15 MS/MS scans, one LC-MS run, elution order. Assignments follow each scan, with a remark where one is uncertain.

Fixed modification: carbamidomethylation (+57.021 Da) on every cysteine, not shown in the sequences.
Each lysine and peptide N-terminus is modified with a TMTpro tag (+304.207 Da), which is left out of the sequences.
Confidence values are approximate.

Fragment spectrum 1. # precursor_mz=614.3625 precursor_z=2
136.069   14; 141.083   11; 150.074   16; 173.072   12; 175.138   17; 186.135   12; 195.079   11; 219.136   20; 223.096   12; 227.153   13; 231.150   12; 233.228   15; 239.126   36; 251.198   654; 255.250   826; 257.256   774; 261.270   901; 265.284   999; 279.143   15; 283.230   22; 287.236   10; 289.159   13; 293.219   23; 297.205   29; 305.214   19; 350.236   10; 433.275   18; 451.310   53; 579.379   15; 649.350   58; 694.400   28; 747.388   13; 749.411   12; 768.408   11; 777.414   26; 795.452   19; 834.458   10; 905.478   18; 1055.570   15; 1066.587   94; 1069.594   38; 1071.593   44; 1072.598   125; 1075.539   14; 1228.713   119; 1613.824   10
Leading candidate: AASDAGK
Probability correct: 0.40
Runners-up: none of these, probability 0.60
Observed mass: 1226.710 Da
Assignments:
| m/z | ion |
|---|---|
| 305.214 | intact tag |
| 579.379 | y3 |
| 649.350 | b4 |
| 694.400 | y4 |
| 749.411 | a6 |
| 777.414 | b6 |
| 834.458 | y6-18 |

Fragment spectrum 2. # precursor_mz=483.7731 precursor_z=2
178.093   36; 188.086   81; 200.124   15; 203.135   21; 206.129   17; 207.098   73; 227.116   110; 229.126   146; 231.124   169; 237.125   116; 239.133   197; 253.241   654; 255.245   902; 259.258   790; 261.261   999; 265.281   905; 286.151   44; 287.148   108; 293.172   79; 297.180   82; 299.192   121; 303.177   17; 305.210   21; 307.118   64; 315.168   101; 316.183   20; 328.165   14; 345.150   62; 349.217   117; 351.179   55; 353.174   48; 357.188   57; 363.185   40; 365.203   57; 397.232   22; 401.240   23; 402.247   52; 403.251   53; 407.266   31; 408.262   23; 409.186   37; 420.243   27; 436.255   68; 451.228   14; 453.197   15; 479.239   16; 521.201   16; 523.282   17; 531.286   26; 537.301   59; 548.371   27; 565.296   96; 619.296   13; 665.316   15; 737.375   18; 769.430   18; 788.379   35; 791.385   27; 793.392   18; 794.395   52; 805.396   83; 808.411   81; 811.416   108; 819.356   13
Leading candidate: no peptide assigned
Observed mass: 965.532 Da

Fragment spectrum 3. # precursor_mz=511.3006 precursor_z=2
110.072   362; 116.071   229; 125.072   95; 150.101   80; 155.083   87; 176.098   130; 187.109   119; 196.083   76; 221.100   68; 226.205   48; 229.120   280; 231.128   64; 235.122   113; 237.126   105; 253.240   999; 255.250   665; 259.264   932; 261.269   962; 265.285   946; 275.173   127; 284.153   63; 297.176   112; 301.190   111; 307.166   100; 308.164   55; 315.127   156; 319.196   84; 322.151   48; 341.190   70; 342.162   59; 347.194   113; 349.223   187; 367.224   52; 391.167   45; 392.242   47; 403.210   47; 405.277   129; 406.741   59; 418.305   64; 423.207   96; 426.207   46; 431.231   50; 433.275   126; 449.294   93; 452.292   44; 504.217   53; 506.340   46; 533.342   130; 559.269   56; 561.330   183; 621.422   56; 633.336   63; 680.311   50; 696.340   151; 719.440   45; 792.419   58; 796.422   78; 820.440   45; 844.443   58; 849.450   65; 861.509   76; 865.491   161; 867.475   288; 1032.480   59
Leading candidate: unassigned
Observed mass: 1020.587 Da

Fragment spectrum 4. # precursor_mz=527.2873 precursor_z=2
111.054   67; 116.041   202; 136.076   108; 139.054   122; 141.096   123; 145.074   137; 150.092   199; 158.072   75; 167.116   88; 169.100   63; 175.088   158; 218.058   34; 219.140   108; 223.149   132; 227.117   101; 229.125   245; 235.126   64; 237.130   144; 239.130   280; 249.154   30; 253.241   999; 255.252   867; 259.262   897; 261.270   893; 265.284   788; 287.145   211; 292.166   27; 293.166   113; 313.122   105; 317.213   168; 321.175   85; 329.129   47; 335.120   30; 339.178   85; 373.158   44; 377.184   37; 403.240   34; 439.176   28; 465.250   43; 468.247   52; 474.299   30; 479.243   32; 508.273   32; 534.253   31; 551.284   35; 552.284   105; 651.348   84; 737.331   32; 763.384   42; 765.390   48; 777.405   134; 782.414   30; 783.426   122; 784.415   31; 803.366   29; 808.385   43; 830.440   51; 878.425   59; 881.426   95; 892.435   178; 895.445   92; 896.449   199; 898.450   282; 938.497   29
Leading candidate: none found
Observed mass: 1052.560 Da

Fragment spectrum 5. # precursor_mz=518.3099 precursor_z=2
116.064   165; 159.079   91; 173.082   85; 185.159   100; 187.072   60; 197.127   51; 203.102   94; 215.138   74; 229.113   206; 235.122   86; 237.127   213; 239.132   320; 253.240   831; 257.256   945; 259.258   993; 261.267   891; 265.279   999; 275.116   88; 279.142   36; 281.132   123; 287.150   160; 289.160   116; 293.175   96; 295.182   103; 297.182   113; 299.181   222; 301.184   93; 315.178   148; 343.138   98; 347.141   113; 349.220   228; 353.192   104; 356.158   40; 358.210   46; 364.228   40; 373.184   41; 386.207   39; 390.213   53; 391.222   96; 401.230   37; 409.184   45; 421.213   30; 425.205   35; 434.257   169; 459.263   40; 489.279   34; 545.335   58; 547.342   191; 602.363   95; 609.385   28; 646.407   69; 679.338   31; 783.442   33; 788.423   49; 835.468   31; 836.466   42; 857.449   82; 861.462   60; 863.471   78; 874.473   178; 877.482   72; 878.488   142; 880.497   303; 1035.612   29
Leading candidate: not identified
Observed mass: 1034.605 Da

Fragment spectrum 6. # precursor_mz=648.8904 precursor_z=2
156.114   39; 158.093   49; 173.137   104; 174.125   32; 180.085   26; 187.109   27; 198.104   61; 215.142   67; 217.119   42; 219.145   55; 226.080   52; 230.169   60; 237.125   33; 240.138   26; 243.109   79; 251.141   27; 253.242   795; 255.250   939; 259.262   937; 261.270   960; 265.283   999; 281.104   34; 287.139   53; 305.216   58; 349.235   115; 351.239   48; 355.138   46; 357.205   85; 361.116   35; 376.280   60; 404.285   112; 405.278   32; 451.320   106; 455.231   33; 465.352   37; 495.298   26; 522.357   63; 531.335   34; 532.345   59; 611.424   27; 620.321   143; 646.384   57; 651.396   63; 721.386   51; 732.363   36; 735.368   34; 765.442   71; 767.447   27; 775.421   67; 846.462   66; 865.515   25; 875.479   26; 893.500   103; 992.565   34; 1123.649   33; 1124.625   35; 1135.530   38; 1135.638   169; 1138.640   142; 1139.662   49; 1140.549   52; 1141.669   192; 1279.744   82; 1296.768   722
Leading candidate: none found
Observed mass: 1295.766 Da

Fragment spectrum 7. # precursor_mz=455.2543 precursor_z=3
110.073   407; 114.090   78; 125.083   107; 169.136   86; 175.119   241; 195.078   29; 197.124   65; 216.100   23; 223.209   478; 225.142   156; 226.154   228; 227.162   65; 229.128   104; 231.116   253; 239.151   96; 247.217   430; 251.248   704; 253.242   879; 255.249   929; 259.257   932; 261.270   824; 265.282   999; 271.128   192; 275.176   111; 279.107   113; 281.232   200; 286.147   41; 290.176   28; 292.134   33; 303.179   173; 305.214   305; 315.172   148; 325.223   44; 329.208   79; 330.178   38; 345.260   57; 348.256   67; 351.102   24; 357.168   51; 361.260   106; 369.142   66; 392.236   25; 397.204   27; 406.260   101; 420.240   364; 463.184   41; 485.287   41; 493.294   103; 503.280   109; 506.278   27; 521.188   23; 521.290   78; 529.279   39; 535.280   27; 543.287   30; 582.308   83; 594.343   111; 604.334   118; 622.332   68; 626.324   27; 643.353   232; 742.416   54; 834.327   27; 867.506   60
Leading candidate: none found
Observed mass: 1362.741 Da

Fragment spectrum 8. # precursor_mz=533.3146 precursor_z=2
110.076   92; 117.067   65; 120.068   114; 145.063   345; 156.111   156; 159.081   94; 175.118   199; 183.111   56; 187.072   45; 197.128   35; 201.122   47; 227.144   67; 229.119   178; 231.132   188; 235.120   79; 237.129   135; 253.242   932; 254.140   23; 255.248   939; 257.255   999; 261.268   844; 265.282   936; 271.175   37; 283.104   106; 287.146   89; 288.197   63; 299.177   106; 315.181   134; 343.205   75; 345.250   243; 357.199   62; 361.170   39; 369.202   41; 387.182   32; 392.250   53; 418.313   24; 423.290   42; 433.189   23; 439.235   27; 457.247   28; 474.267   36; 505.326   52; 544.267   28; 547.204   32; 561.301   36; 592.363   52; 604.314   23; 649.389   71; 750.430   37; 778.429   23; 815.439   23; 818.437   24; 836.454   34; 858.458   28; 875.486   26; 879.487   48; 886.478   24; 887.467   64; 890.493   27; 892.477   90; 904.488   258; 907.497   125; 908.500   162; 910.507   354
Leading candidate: SLSGELR
Probability correct: 0.75
Runners-up: none of these, probability 0.25
Observed mass: 1064.615 Da
Assignments:
| m/z | ion |
|---|---|
| 175.118 | y1 |
| 271.175 | y2-17 |
| 392.250 | b1 |
| 457.247 | y4-17 |
| 474.267 | y4 |
| 505.326 | b2 |
| 544.267 | y5-17 |
| 561.301 | y5 |
| 592.363 | b3 |
| 649.389 | b4 |
| 750.430 | a5 |
| 778.429 | b5 |

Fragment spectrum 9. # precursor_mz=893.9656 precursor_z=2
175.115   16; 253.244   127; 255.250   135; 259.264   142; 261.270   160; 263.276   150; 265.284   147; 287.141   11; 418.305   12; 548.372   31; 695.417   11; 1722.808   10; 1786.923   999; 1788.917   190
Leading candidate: IYNISSGSQETQR
Probability correct: 0.60
Runners-up: none of these, probability 0.40
Observed mass: 1785.917 Da
Assignments:
| m/z | ion |
|---|---|
| 418.305 | b1 |
| 695.417 | b3 |
| 1786.923 | prec |

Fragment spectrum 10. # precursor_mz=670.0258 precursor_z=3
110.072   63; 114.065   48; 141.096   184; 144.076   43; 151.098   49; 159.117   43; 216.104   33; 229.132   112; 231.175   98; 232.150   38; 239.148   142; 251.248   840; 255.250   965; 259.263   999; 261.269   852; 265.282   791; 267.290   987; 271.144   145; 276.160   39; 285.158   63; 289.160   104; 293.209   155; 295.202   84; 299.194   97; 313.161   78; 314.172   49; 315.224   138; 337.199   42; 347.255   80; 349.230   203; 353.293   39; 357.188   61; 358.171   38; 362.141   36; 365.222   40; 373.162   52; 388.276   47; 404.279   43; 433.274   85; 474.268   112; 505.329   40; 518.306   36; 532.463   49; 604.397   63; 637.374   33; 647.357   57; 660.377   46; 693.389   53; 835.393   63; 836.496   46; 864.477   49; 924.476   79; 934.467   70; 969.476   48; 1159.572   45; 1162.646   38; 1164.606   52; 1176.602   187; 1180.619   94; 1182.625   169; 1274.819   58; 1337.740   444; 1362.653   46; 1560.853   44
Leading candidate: unknown
Observed mass: 2007.056 Da
Some peaks fit a peptide that may have been co-isolated: VVTMEVEAR (2+), giving y4 474.268, b3 604.397, y7 835.393, b5 864.477, y8 934.467

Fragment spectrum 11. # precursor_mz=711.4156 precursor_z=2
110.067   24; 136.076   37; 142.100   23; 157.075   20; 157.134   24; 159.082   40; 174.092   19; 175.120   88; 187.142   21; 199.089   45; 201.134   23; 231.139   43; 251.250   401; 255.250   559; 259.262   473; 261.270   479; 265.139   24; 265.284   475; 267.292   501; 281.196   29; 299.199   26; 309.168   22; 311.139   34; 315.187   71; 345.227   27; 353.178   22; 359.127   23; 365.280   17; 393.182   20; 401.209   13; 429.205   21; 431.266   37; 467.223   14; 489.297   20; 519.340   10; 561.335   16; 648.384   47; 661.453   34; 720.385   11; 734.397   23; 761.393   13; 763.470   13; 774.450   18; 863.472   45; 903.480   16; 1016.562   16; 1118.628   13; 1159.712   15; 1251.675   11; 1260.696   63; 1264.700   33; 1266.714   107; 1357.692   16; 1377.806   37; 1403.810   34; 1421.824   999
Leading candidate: TLESQLATVR
Probability correct: 0.65
Runners-up: none of these, probability 0.35
Observed mass: 1420.817 Da
Assignments:
| m/z | ion |
|---|---|
| 175.120 | y1 |
| 519.340 | b2 |
| 648.384 | b3 |
| 774.450 | y7 |
| 863.472 | b5 |
| 903.480 | y8 |
| 1016.562 | y9 |
| 1421.824 | prec |

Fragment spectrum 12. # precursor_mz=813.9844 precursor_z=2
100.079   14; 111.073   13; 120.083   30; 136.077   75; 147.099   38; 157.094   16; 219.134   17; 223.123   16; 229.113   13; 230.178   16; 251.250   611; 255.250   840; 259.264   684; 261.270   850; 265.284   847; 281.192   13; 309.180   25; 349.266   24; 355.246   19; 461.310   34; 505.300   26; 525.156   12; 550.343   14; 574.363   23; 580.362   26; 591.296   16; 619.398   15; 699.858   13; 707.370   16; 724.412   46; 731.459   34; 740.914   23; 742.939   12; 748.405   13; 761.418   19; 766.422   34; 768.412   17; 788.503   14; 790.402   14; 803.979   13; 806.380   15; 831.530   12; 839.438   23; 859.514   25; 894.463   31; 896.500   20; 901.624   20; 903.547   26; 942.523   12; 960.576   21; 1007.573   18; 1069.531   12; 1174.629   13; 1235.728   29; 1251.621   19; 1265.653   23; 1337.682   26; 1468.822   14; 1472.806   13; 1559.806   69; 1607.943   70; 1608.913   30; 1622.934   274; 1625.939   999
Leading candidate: GVLLTDGSEK
Probability correct: 0.30
Runners-up: none of these, probability 0.70
Observed mass: 1625.954 Da
Assignments:
| m/z | ion |
|---|---|
| 461.310 | b2 |
| 580.362 | y2 |
| 724.412 | y4 |
| 839.438 | y5 |
| 903.547 | b6 |
| 960.576 | b7 |
Likely co-fragmented peptide: AELLQADEK (2+), giving b4 731.459, y4 766.422, y6 1007.573, b8 1174.629

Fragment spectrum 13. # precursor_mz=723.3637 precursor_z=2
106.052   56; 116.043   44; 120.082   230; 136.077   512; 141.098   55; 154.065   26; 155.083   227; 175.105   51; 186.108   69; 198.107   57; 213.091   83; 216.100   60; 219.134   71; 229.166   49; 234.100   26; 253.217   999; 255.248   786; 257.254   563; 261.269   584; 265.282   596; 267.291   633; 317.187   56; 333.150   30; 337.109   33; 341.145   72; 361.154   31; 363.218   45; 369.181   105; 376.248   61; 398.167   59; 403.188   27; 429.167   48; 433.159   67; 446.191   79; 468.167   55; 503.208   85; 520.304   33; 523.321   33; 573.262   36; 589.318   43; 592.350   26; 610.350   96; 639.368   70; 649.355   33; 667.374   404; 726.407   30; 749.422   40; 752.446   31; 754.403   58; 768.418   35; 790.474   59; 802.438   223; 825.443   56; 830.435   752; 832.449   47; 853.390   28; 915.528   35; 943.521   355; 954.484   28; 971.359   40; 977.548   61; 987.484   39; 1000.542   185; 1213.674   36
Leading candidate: not identified
Observed mass: 1444.713 Da

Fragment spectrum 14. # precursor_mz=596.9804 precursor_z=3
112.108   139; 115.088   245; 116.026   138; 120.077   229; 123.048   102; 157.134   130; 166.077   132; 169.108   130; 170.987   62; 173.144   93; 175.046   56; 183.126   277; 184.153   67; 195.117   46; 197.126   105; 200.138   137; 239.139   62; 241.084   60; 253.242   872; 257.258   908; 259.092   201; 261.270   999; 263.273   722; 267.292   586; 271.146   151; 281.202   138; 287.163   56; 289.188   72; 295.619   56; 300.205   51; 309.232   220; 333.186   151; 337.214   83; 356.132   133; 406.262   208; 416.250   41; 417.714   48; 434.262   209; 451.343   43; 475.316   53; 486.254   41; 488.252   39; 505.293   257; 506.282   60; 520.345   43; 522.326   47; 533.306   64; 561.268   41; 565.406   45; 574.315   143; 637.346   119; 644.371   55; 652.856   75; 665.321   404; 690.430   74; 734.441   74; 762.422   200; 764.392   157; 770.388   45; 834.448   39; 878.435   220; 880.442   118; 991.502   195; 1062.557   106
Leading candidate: unassigned
Observed mass: 1787.919 Da

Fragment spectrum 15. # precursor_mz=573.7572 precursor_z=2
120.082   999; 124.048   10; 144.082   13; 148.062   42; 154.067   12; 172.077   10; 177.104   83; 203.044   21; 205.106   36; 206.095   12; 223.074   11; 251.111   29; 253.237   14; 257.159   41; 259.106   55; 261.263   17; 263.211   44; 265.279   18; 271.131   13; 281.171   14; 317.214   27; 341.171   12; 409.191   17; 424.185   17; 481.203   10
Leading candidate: none found
Observed mass: 1145.500 Da

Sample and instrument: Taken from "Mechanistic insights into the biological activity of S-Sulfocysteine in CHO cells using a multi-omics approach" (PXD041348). Taxonomy: Cricetulus griseus. The sample: run type: fraction series; strain: CHO-K1 GS; material: cells; extract: tryptic peptides, high pH reversed-phase fraction; fraction: fraction 2. Proteolytic enzyme: trypsin. MS instrument: timsTOF Pro.